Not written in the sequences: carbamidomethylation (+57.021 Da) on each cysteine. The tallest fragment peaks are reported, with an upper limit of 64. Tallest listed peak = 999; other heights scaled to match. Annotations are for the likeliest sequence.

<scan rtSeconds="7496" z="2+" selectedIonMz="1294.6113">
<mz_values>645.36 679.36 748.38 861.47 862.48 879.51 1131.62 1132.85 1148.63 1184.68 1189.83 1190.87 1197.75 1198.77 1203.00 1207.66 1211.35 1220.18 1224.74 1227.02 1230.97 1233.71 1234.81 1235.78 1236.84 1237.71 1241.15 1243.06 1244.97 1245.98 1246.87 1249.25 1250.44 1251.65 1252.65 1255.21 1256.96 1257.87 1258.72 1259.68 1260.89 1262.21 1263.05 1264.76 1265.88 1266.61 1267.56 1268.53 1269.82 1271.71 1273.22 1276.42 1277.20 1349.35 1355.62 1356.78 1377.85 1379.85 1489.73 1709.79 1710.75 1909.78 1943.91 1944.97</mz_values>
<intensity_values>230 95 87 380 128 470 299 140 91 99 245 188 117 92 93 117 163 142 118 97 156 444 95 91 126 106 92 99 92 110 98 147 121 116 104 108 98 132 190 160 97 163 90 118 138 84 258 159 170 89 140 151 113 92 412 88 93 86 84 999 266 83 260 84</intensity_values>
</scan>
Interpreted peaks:
ion	m/z
y6	645.36
y11	1258.72
y12 +P	1355.62
y15 +PQE	1709.79
y17 +SL	1909.78
b6	679.36
b8 +SL	879.51
b11 +PQE	1233.71
b17	1943.91
b22^2+	1220.18
b7-H2O	748.38
y8 or b8-H2O	861.47
b11 13C	1234.81
y11 13C	1259.68
y12 13C	1356.78
y15 13C	1710.75
b17 13C	1944.97
Top candidate: NHNSLLSLPQEPYSFSEPAQQAM (fairly confident)
PTMs: none; Elemental formula: C113H170N30O38S; Monoisotopic mass: 2587.2013 Da; Mass error: +2.6 ppm; Intensity explained: 43%; Backbone bonds with an ion: 6 of 22; Protein: Lysosomal alpha-glucosidase (GAA, P10253); Protein positions: 673-695; Species: Homo sapiens; Order not fixed by the main ion series: N1-L6, S7-L8, P9-E11, Y13-E17, P18-A22

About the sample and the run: The specimen is from Homo sapiens. Sample details: method: Orbitrap Fusion Lumos, trypsin digest, CID. enzyme=trypsin. Fragmentation was done with CID. Fragments were measured at unit resolution, so match them within 0.5 m/z.